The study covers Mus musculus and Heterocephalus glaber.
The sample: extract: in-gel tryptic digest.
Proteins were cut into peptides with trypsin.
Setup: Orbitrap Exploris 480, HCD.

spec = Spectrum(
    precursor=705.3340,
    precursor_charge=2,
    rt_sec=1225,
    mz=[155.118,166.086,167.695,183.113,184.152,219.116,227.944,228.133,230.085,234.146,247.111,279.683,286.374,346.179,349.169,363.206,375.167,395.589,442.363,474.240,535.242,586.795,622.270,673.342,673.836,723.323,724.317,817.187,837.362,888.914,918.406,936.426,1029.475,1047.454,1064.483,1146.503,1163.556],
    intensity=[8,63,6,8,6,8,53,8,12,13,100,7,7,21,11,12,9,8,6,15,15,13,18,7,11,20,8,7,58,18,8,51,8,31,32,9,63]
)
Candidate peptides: {"VM[Oxidation]VQVNTSGEDSK": "confident"}
Modified residues: oxidation on M2
Chemical formula: C56H96N16O24S
Mass error: +2.2 ppm
Bond coverage: 9 of 12
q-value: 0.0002
Neutral mass: 1408.653 Da
Annotated peaks:
- 183.113: b2-CH4SO
- 219.116: a2
- 228.133: internal-VQ
- 234.146: y2
- 247.111: b2
- 346.179: b3
- 349.169: y3
- 375.167: internal-M[Oxidation]VQ
- 474.240: b4
- 535.242: y5
- 622.270: y6
- 723.323: y7
- 837.362: y8
- 918.406: y9-H2O
- 936.426: y9
- 1047.454: y10-NH3
- 1064.483: y10
- 1163.556: y11